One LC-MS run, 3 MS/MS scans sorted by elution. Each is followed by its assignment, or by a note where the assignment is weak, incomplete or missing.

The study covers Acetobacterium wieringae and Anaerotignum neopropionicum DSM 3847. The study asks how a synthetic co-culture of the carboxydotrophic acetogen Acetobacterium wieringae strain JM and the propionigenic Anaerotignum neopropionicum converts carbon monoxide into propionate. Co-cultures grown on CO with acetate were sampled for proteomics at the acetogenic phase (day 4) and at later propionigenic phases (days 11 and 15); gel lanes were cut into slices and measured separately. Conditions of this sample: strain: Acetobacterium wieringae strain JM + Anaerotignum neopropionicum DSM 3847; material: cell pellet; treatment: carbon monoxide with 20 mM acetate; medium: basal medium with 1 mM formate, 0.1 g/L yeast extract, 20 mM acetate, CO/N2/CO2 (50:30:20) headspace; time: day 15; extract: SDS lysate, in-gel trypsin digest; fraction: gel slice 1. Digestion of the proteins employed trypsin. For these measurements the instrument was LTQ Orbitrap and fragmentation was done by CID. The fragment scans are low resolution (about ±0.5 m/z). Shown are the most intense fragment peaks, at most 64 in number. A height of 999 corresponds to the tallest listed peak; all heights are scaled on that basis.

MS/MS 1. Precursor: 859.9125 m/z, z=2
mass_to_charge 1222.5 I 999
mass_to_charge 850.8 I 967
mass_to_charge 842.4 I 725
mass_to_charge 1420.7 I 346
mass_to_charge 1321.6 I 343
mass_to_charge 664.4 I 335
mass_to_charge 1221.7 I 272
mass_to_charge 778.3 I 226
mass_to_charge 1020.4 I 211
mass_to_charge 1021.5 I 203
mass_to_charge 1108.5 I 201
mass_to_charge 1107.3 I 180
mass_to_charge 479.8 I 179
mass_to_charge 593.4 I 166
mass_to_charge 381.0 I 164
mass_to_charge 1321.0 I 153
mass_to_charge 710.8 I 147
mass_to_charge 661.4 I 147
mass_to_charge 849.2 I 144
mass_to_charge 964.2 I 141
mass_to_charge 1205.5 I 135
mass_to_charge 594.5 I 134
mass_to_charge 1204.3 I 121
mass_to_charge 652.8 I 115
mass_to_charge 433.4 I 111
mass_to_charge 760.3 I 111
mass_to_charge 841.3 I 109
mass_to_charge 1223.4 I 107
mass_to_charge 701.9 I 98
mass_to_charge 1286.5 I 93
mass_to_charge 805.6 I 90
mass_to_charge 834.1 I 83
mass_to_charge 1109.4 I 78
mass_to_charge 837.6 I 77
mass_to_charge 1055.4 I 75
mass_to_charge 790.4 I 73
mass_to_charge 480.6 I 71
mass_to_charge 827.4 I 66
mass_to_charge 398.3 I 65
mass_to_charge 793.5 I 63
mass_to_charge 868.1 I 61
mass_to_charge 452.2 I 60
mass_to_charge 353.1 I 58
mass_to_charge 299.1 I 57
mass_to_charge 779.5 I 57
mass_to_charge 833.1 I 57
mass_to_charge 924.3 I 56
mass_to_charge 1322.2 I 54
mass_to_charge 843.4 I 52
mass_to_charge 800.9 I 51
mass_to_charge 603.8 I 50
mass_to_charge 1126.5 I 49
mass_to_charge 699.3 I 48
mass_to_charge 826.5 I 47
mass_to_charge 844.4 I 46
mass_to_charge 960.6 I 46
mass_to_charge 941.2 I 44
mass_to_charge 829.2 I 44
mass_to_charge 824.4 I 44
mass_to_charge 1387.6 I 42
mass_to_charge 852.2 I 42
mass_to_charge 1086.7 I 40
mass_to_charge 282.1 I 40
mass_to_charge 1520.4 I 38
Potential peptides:
1. QAVVVN[Deamidated]SGNANAC[Carbamidomethyl]TGQK (prob. 60%)
2. QAVVVNSGN[Deamidated]ANAC[Carbamidomethyl]TGQK (prob. 35%)
Too few site-determining ions to place the modification firmly.
Fragment annotation (best match):
mass_to_charge 1222.5 I 999 id y12
mass_to_charge 850.8 I 967 id precursor-H2O(2+)
mass_to_charge 842.4 I 725 id ?
mass_to_charge 1420.7 I 346 id y14
mass_to_charge 1321.6 I 343 id y13
mass_to_charge 664.4 I 335 id y6
mass_to_charge 1221.7 I 272 id ?
mass_to_charge 778.3 I 226 id y7
mass_to_charge 1020.4 I 211 id y10
mass_to_charge 1021.5 I 203 id ?
mass_to_charge 1108.5 I 201 id b12-H2O
mass_to_charge 1107.3 I 180 id y11
mass_to_charge 479.8 I 179 id ?
mass_to_charge 593.4 I 166 id y5
mass_to_charge 381.0 I 164 id ?
mass_to_charge 1321.0 I 153 id ?
mass_to_charge 710.8 I 147 id y14(2+)
mass_to_charge 661.4 I 147 id y13(2+)
mass_to_charge 849.2 I 144 id ?
mass_to_charge 964.2 I 141 id ?
mass_to_charge 1205.5 I 135 id y12-NH3
mass_to_charge 594.5 I 134 id ?
mass_to_charge 1204.3 I 121 id ?
mass_to_charge 652.8 I 115 id ?
mass_to_charge 433.4 I 111 id y4
mass_to_charge 760.3 I 111 id y7-H2O or y15(2+)
mass_to_charge 841.3 I 109 id ?
mass_to_charge 1223.4 I 107 id y12 M+1
mass_to_charge 701.9 I 98 id y14-H2O(2+)
mass_to_charge 1286.5 I 93 id b13
mass_to_charge 805.6 I 90 id ?
mass_to_charge 834.1 I 83 id ?
mass_to_charge 1109.4 I 78 id ?
mass_to_charge 837.6 I 77 id ?
mass_to_charge 1055.4 I 75 id b11
mass_to_charge 790.4 I 73 id ?
mass_to_charge 480.6 I 71 id ?
mass_to_charge 827.4 I 66 id ?
mass_to_charge 398.3 I 65 id b4
mass_to_charge 793.5 I 63 id ?
mass_to_charge 868.1 I 61 id ?
mass_to_charge 452.2 I 60 id ?
mass_to_charge 353.1 I 58 id ?
mass_to_charge 299.1 I 57 id b3
mass_to_charge 779.5 I 57 id y7 M+1
mass_to_charge 833.1 I 57 id ?
mass_to_charge 924.3 I 56 id ?
mass_to_charge 1322.2 I 54 id ?
mass_to_charge 843.4 I 52 id ?
mass_to_charge 800.9 I 51 id ?
mass_to_charge 603.8 I 50 id ?
mass_to_charge 1126.5 I 49 id b12
mass_to_charge 699.3 I 48 id b7
mass_to_charge 826.5 I 47 id ?
mass_to_charge 844.4 I 46 id ?
mass_to_charge 960.6 I 46 id ?
mass_to_charge 941.2 I 44 id ?
mass_to_charge 829.2 I 44 id ?
mass_to_charge 824.4 I 44 id ?
mass_to_charge 1387.6 I 42 id b14
mass_to_charge 852.2 I 42 id ?
mass_to_charge 1086.7 I 40 id ?
mass_to_charge 282.1 I 40 id b3-NH3
mass_to_charge 1520.4 I 38 id ?

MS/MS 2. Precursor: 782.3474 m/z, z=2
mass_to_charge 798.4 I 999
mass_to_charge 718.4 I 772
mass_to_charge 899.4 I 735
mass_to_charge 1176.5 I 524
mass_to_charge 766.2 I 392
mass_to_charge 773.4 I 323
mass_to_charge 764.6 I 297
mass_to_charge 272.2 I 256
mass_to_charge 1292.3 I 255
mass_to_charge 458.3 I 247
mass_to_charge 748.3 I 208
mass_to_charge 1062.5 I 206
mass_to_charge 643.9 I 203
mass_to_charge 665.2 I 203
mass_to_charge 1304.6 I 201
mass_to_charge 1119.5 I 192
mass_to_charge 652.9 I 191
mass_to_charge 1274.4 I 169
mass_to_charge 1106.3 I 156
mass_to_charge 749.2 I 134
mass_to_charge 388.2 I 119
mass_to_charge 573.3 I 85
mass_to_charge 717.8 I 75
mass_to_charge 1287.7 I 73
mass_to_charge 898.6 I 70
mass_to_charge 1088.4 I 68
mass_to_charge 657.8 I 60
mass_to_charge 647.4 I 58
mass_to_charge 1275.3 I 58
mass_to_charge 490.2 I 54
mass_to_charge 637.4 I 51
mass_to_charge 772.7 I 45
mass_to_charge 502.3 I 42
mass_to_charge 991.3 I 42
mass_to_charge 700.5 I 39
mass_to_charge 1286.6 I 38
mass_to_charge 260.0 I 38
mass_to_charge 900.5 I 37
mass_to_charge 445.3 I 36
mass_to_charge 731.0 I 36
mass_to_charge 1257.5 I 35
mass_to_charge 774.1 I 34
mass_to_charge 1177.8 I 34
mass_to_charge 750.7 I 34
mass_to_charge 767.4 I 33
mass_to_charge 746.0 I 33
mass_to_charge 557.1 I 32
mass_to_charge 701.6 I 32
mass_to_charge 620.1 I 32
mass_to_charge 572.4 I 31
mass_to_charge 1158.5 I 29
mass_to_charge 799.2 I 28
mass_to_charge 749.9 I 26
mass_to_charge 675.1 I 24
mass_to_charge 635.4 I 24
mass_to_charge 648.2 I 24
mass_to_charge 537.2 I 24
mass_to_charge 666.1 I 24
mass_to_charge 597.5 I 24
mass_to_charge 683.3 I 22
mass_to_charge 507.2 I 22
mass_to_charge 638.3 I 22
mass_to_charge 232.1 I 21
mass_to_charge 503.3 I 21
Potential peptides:
1. C[Carbamidomethyl]VQGGYTPQN[Deamidated]GEPR (prob. 99%)
Molecular formula: C64H98N20O24S | Mass error: +1.2 ppm | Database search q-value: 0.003
Fragment annotation:
mass_to_charge 798.4 I 999 id y7
mass_to_charge 718.4 I 772 id ?
mass_to_charge 899.4 I 735 id y8
mass_to_charge 1176.5 I 524 id y11
mass_to_charge 766.2 I 392 id b7
mass_to_charge 773.4 I 323 id precursor-H2O(2+)
mass_to_charge 764.6 I 297 id ?
mass_to_charge 272.2 I 256 id y2
mass_to_charge 1292.3 I 255 id ?
mass_to_charge 458.3 I 247 id y4
mass_to_charge 748.3 I 208 id b7-H2O
mass_to_charge 1062.5 I 206 id y9
mass_to_charge 643.9 I 203 id y12-H2O(2+)
mass_to_charge 665.2 I 203 id b6
mass_to_charge 1304.6 I 201 id y12
mass_to_charge 1119.5 I 192 id y10
mass_to_charge 652.9 I 191 id y12(2+)
mass_to_charge 1274.4 I 169 id b12-H2O
mass_to_charge 1106.3 I 156 id ?
mass_to_charge 749.2 I 134 id ?
mass_to_charge 388.2 I 119 id b3
mass_to_charge 573.3 I 85 id y5
mass_to_charge 717.8 I 75 id ?
mass_to_charge 1287.7 I 73 id ?
mass_to_charge 898.6 I 70 id ?
mass_to_charge 1088.4 I 68 id b10-H2O
mass_to_charge 657.8 I 60 id ?
mass_to_charge 647.4 I 58 id b6-H2O
mass_to_charge 1275.3 I 58 id b12-H2O M+1
mass_to_charge 490.2 I 54 id ?
mass_to_charge 637.4 I 51 id a6
mass_to_charge 772.7 I 45 id ?
mass_to_charge 502.3 I 42 id b5
mass_to_charge 991.3 I 42 id ?
mass_to_charge 700.5 I 39 id ?
mass_to_charge 1286.6 I 38 id y12-H2O
mass_to_charge 260.0 I 38 id b2
mass_to_charge 900.5 I 37 id y8 M+1
mass_to_charge 445.3 I 36 id b4
mass_to_charge 731.0 I 36 id ?
mass_to_charge 1257.5 I 35 id ?
mass_to_charge 774.1 I 34 id ?
mass_to_charge 1177.8 I 34 id ?
mass_to_charge 750.7 I 34 id ?
mass_to_charge 767.4 I 33 id ?
mass_to_charge 746.0 I 33 id ?
mass_to_charge 557.1 I 32 id ?
mass_to_charge 701.6 I 32 id ?
mass_to_charge 620.1 I 32 id ?
mass_to_charge 572.4 I 31 id ?
mass_to_charge 1158.5 I 29 id y11-H2O
mass_to_charge 799.2 I 28 id ?
mass_to_charge 749.9 I 26 id ?
mass_to_charge 675.1 I 24 id ?
mass_to_charge 635.4 I 24 id ?
mass_to_charge 648.2 I 24 id ?
mass_to_charge 537.2 I 24 id ?
mass_to_charge 666.1 I 24 id b6 M+1
mass_to_charge 597.5 I 24 id ?
mass_to_charge 683.3 I 22 id y6-H2O
mass_to_charge 507.2 I 22 id ?
mass_to_charge 638.3 I 22 id ?
mass_to_charge 232.1 I 21 id a2
mass_to_charge 503.3 I 21 id ?

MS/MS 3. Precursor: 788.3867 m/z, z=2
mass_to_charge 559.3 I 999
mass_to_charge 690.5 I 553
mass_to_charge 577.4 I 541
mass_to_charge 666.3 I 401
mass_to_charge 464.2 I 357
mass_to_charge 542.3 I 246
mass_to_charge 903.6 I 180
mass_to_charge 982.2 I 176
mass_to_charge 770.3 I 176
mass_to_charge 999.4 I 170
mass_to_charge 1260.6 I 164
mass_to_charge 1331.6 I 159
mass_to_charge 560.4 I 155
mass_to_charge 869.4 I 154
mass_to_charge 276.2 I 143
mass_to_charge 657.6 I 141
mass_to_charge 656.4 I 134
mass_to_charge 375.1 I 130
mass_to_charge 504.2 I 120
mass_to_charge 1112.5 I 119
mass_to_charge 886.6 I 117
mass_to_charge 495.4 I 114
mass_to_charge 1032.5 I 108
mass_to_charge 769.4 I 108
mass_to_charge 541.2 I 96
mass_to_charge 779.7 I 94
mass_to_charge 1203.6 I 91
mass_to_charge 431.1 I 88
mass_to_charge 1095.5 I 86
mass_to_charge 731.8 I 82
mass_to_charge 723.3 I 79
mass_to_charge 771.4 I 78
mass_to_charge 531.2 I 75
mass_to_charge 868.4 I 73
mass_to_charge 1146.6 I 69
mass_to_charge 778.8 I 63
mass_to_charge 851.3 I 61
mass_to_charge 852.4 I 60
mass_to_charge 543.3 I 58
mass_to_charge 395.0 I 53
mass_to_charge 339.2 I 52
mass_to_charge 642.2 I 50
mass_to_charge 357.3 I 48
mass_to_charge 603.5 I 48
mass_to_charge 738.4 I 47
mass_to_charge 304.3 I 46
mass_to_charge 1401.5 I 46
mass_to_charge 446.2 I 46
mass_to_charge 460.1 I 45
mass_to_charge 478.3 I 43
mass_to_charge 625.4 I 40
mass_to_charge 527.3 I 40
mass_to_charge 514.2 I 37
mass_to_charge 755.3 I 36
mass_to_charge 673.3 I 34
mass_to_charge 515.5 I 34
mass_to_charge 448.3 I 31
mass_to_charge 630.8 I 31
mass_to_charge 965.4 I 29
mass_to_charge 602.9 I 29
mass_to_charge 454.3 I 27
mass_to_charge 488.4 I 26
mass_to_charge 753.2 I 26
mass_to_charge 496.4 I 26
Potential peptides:
1. IMAGGNENVILC[Carbamidomethyl]ER (prob. 99%)
Molecular formula: C64H110N20O22S2 | Mass error: +2.8 ppm | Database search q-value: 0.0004
Fragment annotation:
mass_to_charge 559.3 I 999 id y4-H2O
mass_to_charge 690.5 I 553 id y5
mass_to_charge 577.4 I 541 id y4
mass_to_charge 666.3 I 401 id y12(2+)
mass_to_charge 464.2 I 357 id y3
mass_to_charge 542.3 I 246 id ?
mass_to_charge 903.6 I 180 id y7
mass_to_charge 982.2 I 176 id ?
mass_to_charge 770.3 I 176 id b8-NH3
mass_to_charge 999.4 I 170 id b10
mass_to_charge 1260.6 I 164 id y11
mass_to_charge 1331.6 I 159 id y12
mass_to_charge 560.4 I 155 id y4-H2O M+1
mass_to_charge 869.4 I 154 id b9-NH3
mass_to_charge 276.2 I 143 id ?
mass_to_charge 657.6 I 141 id ?
mass_to_charge 656.4 I 134 id b7-NH3
mass_to_charge 375.1 I 130 id ?
mass_to_charge 504.2 I 120 id ?
mass_to_charge 1112.5 I 119 id b11
mass_to_charge 886.6 I 117 id b9 or y7-NH3
mass_to_charge 495.4 I 114 id ?
mass_to_charge 1032.5 I 108 id y8
mass_to_charge 769.4 I 108 id b8-H2O
mass_to_charge 541.2 I 96 id ?
mass_to_charge 779.7 I 94 id precursor-H2O(2+)
mass_to_charge 1203.6 I 91 id y10
mass_to_charge 431.1 I 88 id ?
mass_to_charge 1095.5 I 86 id b11-NH3
mass_to_charge 731.8 I 82 id y13(2+)
mass_to_charge 723.3 I 79 id ?
mass_to_charge 771.4 I 78 id ?
mass_to_charge 531.2 I 75 id ?
mass_to_charge 868.4 I 73 id b9-H2O
mass_to_charge 1146.6 I 69 id y9
mass_to_charge 778.8 I 63 id ?
mass_to_charge 851.3 I 61 id ?
mass_to_charge 852.4 I 60 id ?
mass_to_charge 543.3 I 58 id ?
mass_to_charge 395.0 I 53 id ?
mass_to_charge 339.2 I 52 id ?
mass_to_charge 642.2 I 50 id ?
mass_to_charge 357.3 I 48 id ?
mass_to_charge 603.5 I 48 id ?
mass_to_charge 738.4 I 47 id ?
mass_to_charge 304.3 I 46 id y2
mass_to_charge 1401.5 I 46 id b13
mass_to_charge 446.2 I 46 id y3-H2O
mass_to_charge 460.1 I 45 id ?
mass_to_charge 478.3 I 43 id ?
mass_to_charge 625.4 I 40 id ?
mass_to_charge 527.3 I 40 id b6-NH3
mass_to_charge 514.2 I 37 id ?
mass_to_charge 755.3 I 36 id ?
mass_to_charge 673.3 I 34 id ?
mass_to_charge 515.5 I 34 id ?
mass_to_charge 448.3 I 31 id ?
mass_to_charge 630.8 I 31 id y11(2+)
mass_to_charge 965.4 I 29 id ?
mass_to_charge 602.9 I 29 id ?
mass_to_charge 454.3 I 27 id ?
mass_to_charge 488.4 I 26 id ?
mass_to_charge 753.2 I 26 id ?
mass_to_charge 496.4 I 26 id ?